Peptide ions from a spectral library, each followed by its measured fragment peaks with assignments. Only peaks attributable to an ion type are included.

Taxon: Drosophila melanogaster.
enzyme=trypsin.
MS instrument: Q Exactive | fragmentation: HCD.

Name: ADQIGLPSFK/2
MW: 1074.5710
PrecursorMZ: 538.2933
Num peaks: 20
101.071 633 imm. Q
120.081 425 imm. F
129.102 484 y1-H2O
130.086 127 y1-NH3
147.113 198 y1
159.076 220 a2
187.071 300 b2
294.180 221 y2
314.149 99 internal PSF-H2O
315.129 334 b3
332.160 71 internal PSF
363.201 60 y3-H2O
381.213 98 y3
436.255 141 y8-H2O 2+
460.257 101 y4-H2O
478.265 999 y4
591.350 64 y5
648.371 553 y6
761.454 210 y7
872.492 55 y8-NH3
P(correct): 99%

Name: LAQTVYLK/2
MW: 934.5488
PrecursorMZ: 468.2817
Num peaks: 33
101.071 463 imm. Q
129.102 645 y1-H2O
130.086 293 y1-NH3
136.076 733 imm. Y
147.113 564 y1
157.133 999 a2
173.128 82 internal TV-CO
185.128 463 b2
200.103 126 internal AQ
201.123 161 internal TV
212.103 131 internal QT-H2O
230.113 122 internal QT
242.185 57 y2-H2O
249.159 149 internal YL-CO
260.197 364 y2
263.139 80 internal VY
277.155 79 internal YL
283.140 82 internal AQT-H2O
301.152 94 internal AQT
311.171 148 internal QTV-H2O
329.181 134 internal QTV
364.185 200 internal TVY
367.214 224 y6-H2O 2+
376.220 48 y6 2+
400.219 59 internal AQTV
423.260 563 y3
492.242 98 internal QTVY
522.327 212 y4
623.376 385 y5
733.420 122 y6-H2O
734.409 299 y6-NH3
751.433 337 y6
822.470 454 y7
P(correct): 99%

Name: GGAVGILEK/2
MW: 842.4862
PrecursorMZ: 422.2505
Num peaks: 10
102.055 287 imm. E
115.050 164 b2
129.102 999 y1-H2O
130.086 510 y1-NH3
147.113 937 y1
186.087 564 b3
258.145 374 y2-H2O
276.155 370 y2
389.239 308 y3
559.345 709 y5
P(correct): 99%